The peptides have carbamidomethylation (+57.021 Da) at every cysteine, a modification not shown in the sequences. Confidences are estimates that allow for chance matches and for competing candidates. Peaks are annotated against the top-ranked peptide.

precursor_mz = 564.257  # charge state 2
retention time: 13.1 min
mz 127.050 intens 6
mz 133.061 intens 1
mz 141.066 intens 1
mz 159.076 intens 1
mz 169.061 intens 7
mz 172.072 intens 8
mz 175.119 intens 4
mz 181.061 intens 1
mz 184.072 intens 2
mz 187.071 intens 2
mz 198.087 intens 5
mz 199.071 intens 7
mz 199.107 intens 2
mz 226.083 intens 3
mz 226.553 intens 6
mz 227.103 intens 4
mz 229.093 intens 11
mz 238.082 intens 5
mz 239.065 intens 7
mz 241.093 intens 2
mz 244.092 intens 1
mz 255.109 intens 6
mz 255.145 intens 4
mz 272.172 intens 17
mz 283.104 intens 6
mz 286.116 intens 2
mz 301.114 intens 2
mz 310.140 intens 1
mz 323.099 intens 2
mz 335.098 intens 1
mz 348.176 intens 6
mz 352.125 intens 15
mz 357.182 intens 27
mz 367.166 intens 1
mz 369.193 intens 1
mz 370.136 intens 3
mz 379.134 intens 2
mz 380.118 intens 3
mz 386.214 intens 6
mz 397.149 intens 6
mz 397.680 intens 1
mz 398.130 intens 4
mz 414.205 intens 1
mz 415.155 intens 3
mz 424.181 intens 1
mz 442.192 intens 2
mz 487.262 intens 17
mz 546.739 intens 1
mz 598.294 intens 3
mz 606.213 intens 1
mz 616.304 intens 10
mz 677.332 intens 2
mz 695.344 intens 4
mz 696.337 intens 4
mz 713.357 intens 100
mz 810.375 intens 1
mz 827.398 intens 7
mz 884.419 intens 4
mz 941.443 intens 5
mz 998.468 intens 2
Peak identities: 713.36: y6, 357.18: y6 2+, 272.17: y2, 487.26: y4, 229.09: internal GGN, 616.30: y5, 172.07: internal GN, 169.06: b2-H2O, 827.40: y7, 386.21: y3, 283.10: b4-H2O, 348.18: y6-H2O 2+, 397.15: b5-H2O, 941.44: y9, 227.10: internal PE, 696.34: y6-NH3, 398.13: b5-NH3, 175.12: y1, 255.15: y2-NH3, 884.42: y8, 695.34: y6-H2O, 598.29: y5-H2O, 415.16: b5, 226.08: b3-H2O, 286.12: internal GGGN, 187.07: b2, 998.47: y10, 301.11: b4, 199.11: internal PE-CO, 442.19: internal NPET, 159.08: a2, 414.21: y7 2+, 810.38: y7-NH3, 244.09: b3
Possible peptides: {"EGGGNPETNPR": 0.99}
PTMs: none
Monoisotopic mass: 1126.5003 Da
Backbone bonds with an ion: 10 of 10
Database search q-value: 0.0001
Order not fixed by the main ion series: none

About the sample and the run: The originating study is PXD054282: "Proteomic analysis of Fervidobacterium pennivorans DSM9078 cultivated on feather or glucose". organism=Fervidobacterium pennivorans DSM 9078. Sample conditions: strain: DSM 9078; genome: CP003260. The proteins were cleaved with trypsin. Which instrument? Orbitrap Exploris 480.